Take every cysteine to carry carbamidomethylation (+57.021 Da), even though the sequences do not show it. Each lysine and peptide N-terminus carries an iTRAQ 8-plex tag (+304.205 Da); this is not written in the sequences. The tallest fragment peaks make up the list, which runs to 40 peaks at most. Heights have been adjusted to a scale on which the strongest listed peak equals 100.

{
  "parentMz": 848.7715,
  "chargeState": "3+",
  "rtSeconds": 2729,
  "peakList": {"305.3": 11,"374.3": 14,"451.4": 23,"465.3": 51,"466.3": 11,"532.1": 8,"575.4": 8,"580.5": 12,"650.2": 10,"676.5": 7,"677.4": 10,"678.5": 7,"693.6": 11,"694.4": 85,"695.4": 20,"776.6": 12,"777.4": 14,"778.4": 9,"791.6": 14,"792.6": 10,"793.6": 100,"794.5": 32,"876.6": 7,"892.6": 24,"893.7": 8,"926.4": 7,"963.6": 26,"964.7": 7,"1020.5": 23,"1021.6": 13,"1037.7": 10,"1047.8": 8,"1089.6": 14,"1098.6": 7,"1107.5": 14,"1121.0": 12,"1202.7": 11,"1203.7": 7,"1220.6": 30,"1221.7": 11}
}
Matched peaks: 451.4 y1, 580.5 y2, 694.4 y3, 793.6 y4, 892.6 y5, 963.6 y6, 465.3 b1, 1020.5 b6, 1107.5 b7, 1220.6 b8, 791.6 b11^2+, 876.6 b13^2+, 1047.8 b16^2+, 676.5 y3-H2O, 677.4 y3-NH3, 1089.6 b7-H2O, 1202.7 b8-H2O, 466.3 b1 M+1, 695.4 y3 M+1, 794.5 y4 M+1, 893.7 y5 M+1, 964.7 y6 M+1, 1021.6 b6 M+1, 1203.7 b8-H2O M+1, 1221.7 b8 M+1
Peptide: CPTDELSLSNCAVVNEK
Confidence: 90%
Calculated mass: 2543.2821 Da
Precursor error: +4.2 ppm
Cleavages seen: 10 of 16
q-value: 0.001
Observed mass: 2543.293 Da

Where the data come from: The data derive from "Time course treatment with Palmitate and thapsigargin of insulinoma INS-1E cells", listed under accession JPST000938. The material is from Rattus rattus. Conditions of this sample: material: INS-1E insulinoma cells; strain: INS-1E. Proteolytic enzyme: trypsin. How were the spectra acquired? On LTQ Orbitrap Velos, using CID. MS2 resolution: low (0.5 m/z tolerance).